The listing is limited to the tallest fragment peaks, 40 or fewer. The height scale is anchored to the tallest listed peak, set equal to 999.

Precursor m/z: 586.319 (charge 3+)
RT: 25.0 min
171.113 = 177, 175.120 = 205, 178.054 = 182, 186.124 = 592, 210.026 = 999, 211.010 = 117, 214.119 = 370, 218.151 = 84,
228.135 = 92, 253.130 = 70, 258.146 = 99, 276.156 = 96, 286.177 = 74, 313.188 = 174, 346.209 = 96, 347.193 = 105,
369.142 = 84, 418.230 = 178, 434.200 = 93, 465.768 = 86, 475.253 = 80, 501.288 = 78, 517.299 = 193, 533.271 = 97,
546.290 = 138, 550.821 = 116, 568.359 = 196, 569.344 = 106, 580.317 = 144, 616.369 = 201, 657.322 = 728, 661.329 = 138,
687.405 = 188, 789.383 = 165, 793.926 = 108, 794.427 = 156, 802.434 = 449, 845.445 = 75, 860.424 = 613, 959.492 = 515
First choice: EAEGAAKVAKDAVVAAEK
P(correct): 99%
Close rivals: none close
PTMs: none
Chemical formula: C75H129N21O27
Bond coverage: 10 of 17
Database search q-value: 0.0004
Protein: Plastid lipid-associated protein/fibrillin conserved domain-containing protein (CHLRE_07g325736v5, A0A2K3DJF7)
Protein's organism: Chlamydomonas reinhardtii
Residues whose order the peaks leave open: E1-K7, E17-K18
Ions assigned: [(258.15, "y(2)-H2O"), (276.16, "y(2)"), (347.19, "y(3)"), (369.14, "b(4)-H2O"), (418.23, "y(4)"), (465.77, "y(9)²⁺"), (501.29, "y(10)²⁺"), (517.30, "y(5)"), (550.82, "y(11)²⁺"), (580.32, "precursor-H2O³⁺"), (616.37, "y(6)"), (657.32, "b(7)"), (687.41, "y(7)"), (802.43, "y(8)")]

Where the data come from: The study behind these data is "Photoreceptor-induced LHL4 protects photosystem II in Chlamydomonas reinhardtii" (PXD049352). Sample from Chlamydomonas reinhardtii. The digestion used trypsin. MS/MS acquired on Orbitrap Exploris 480.